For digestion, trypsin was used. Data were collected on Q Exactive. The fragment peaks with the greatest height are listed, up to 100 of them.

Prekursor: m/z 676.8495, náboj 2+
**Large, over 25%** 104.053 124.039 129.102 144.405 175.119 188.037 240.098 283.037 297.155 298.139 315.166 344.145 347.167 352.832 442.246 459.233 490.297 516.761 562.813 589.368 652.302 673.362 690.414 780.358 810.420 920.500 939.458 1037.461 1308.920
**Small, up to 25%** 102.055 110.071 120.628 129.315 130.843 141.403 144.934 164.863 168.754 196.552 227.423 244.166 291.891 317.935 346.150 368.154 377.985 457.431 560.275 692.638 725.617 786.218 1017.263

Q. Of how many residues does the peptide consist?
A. It contains 13 residues.

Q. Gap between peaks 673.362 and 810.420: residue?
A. Here the gap is 137.058, a match for histidine (H) with its residue mass of 137.059.

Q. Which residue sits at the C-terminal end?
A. Arginine (R).

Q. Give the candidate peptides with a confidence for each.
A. VGSAVEHLNVGDR 0.99

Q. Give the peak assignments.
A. 175.12 -> y1 +R, 347.17 -> y3 +GD, 560.28 -> y5 +NV, 673.36 -> y6 +L, 810.42 -> y7 +H, 939.46 -> y8 +E, 315.17 -> b4, 297.16 -> b4-H2O, 129.10 -> a2, 102.06 -> E immonium, 110.07 -> H immonium

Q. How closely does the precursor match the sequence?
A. Compared with the calculated m/z (676.8495), the error amounts to 0.0 ppm.

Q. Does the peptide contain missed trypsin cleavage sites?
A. Zero.

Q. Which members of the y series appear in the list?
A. y1, y3, y5, y6, y7 and y8.

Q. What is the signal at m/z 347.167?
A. m/z 347.167 is identified as y3, representing the last 3 residues (GDR), charge 1+.